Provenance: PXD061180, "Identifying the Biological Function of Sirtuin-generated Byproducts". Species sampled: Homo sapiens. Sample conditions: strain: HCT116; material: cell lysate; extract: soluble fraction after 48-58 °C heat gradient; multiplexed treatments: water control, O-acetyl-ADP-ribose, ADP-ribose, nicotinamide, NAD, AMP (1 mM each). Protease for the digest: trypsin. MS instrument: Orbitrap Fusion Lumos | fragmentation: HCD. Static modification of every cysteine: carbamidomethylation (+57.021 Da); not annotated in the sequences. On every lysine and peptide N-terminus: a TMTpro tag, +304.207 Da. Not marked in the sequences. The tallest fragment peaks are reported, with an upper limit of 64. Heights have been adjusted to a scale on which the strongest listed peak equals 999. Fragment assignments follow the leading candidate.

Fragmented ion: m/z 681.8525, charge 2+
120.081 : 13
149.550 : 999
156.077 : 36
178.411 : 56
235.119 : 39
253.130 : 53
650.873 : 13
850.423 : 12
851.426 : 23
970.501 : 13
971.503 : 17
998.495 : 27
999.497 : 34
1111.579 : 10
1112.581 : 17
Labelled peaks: y1 +H at 156.077, y2 +P at 253.130, b6 at 850.423, y2-18 at 235.119, F immonium at 120.081
Peptide: DASSQGFLPH
Reliability: 90%
Mods: only the fixed ones
Molecular formula: C54[13C]7H92N14[15N]2O19
Calculated monoisotopic mass: 1361.6900 Da
Error: +0.3 ppm
Bonds covered: 3 of 9
Protein's organism: Homo sapiens
Residues the ladder does not order: D1-G6, F7-L8